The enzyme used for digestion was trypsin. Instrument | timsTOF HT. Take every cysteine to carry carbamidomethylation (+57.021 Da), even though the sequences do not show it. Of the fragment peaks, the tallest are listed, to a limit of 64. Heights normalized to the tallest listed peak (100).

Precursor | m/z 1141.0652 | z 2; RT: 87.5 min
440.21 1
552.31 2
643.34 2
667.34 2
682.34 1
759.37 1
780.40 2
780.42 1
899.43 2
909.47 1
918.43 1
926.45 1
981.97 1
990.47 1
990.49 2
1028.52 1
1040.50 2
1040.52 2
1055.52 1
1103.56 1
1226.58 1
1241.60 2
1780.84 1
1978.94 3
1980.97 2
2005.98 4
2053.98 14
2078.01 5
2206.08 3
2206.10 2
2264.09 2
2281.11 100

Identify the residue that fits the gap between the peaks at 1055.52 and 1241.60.
The peaks are 186.08 apart, matching tryptophan (W) with residue mass 186.08.

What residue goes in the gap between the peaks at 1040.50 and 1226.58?
Gap 186.08: tryptophan (W), residue mass 186.08.

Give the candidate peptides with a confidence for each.
AGVPVQDIEMWQFHPTGIAGAG, 0.99

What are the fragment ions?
[(440.21, "internal PVQD"), (552.31, "b6"), (643.34, "y8"), (667.34, "b7"), (682.34, "internal PVQDIE"), (780.40, "y9"), (780.42, "b8"), (909.47, "b9"), (1040.50, "b10"), (1055.52, "y11"), (1103.56, "b21++"), (1226.58, "b11"), (1241.60, "y12"), (2053.98, "y19"), (2078.01, "b19"), (2206.08, "b21"), (2281.11, "p")]

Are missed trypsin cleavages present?
None were missed.